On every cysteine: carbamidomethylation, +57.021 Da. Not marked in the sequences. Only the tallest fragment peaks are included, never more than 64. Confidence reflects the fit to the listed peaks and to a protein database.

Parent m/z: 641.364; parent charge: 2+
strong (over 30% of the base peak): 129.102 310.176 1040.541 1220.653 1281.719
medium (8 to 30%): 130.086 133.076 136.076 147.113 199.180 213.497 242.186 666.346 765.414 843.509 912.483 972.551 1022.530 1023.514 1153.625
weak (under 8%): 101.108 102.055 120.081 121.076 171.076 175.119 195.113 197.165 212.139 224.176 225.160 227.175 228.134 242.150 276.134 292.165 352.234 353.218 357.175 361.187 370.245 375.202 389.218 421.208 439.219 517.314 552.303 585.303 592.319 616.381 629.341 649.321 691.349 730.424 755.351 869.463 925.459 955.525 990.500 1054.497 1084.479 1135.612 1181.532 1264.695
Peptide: KLQFVNLQ(deam)YK [very strong]
Mods: deamidation on Q8; Elemental formula: C61H96N14O16; Matched intensity: 75%; Neutral mass: 1280.713 Da
Labelled peaks:
ion	m/z
a1	101.108
imm. F	120.081
y1-H2O	129.102
y1-NH3	130.086
imm. Y	136.076
y1	147.113
b2-H2O	224.176
b2-NH3	225.160
internal NL	228.134
internal LQ	242.150
b2	242.186
internal QF	276.134
y2-H2O	292.165
y2	310.176
b3-H2O	352.234
b3-NH3	353.218
internal NLQ(deam)	357.175
internal FVN	361.187
b3	370.245
internal QFV	375.202
internal LQF	389.218
y3-H2O	421.208
y3	439.219
b4	517.314
y4	552.303
b5	616.381
y5-NH3	649.321
y5	666.346
b6	730.424
y6	765.414
b7	843.509
y7	912.483
b8-NH3	955.525
b8	972.551
y8-NH3	1023.514
y8	1040.541
b9	1135.612
y9	1153.625
p	1281.719

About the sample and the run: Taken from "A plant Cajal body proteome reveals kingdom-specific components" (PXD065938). This sample is of Nicotiana benthamiana origin. The study isolates plant Cajal bodies from Nicotiana benthamiana leaves by fluorescence-activated nuclei and particle sorting of coilin-GFP-labelled particles and profiles them by label-free proteomics against nuclear input and negative-control samples. TurboID proximity labelling with Cajal body proteins as baits, against free TurboID, complements the isolated proteome. The deposited runs are search-engine peak list partitions, each pooling spectra from all samples of one experiment. Conditions of this sample: material: leaf; extract: streptavidin-enriched biotinylated proteins; treatment: biotin labelling; method: Q Exactive HF, top7; pooled peak list. The proteins were cleaved with trypsin. Processing: isotope clusters collapsed and converted to charge 1; other peaks left as measured.